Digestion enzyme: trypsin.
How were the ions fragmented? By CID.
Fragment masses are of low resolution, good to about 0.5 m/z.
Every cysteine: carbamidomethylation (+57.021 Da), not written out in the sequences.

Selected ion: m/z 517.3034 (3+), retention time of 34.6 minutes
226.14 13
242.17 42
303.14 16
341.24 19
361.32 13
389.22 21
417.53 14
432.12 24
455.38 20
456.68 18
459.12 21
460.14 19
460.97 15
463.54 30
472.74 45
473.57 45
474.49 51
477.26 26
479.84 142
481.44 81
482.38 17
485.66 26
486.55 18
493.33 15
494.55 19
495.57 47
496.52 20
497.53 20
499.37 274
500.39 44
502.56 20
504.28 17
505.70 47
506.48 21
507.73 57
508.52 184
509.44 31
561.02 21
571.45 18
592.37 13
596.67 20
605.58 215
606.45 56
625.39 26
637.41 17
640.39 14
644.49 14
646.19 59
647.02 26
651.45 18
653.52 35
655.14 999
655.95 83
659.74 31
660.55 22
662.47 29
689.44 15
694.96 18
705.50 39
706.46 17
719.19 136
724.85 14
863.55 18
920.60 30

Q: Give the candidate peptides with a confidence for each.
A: IKVYVNKVEQTTK
Match confidence: very high

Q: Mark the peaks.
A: 242.17 [b_2]; 474.49 [y_8++]; 477.26 [y_4]; 479.84 [y_12+++]; 605.58 [y_10++]; 655.14 [y_11++]; 705.50 [y_6]; 706.46 [y_6 M+1]; 719.19 [y_12++]